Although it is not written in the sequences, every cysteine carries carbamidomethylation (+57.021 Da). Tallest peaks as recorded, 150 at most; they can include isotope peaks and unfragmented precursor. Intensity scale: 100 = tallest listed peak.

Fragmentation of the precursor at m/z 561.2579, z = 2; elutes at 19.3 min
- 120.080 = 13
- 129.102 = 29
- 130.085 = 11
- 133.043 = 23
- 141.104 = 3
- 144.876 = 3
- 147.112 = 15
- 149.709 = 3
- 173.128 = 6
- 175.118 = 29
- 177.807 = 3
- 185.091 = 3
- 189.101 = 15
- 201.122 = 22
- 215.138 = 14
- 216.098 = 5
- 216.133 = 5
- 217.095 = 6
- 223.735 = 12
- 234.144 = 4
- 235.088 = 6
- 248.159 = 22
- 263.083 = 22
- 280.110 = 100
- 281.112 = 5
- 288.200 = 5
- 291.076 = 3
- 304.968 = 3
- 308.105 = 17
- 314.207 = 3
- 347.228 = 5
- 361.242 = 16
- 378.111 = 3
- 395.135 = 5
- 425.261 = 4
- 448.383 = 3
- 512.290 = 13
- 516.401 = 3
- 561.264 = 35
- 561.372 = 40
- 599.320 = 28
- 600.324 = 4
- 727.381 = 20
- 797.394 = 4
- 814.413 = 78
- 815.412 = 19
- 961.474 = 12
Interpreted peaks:
y1+ +R	175.12
y2+ +L	288.20
y3+ +H	425.26
y4+ +S	512.29
y5+ +S	599.32
y6+ +Q	727.38
y7+ +S	814.41
y8+ +F	961.47
b2+ +CF	308.11
b3+ +S	395.14
y7-NH3+	797.39
a1+	133.04
a2+	280.11
SQ internal	216.10
imm(F)	120.08
a2+ 13C	281.11
y5+ 13C	600.32
y7+ 13C	815.41
Top candidate: CFSQSSHLR
Assignment confidence: 0.99
Alternative assignments: nothing close
Error: -6.4 ppm
Share of listed intensity explained: 55%
Bonds covered: 8 of 8
Residues the ladder does not order: none

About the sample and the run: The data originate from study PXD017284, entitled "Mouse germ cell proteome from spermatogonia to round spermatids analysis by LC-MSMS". This one is from Mus musculus. Sample details: material: male germ cells; fraction: fraction 3. The proteins were cleaved with trypsin. Fragmentation: HCD; instrument: Q Exactive HF.